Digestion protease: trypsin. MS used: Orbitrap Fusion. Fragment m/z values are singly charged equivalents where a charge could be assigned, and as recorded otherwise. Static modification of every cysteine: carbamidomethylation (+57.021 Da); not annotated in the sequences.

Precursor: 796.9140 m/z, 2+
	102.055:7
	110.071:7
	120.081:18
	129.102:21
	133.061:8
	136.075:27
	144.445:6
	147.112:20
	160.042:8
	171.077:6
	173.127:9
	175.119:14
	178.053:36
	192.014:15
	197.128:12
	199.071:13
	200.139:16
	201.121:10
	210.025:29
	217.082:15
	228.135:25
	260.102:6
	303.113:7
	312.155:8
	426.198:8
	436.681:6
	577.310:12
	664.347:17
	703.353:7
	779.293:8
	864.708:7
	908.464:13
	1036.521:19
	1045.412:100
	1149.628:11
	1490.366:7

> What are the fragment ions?
y1 +K (147.112), y5 (577.310), y6 +S (664.347), y8 +MI (908.464), y9 +Q (1036.521), y10 +I (1149.628), b2 +ES (217.082), y1-H2O (129.102), b2-H2O (199.071), b3-H2O (312.155), b4-H2O (426.198), a1 (102.055)

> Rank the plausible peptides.
ESINIQMISTSEIK [very high]

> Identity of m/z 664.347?
m/z 664.347 corresponds to y6, i.e. the last 6 residues (STSEIK), charge 1+.

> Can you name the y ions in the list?
y1, y5, y6, y8, y9 and y10.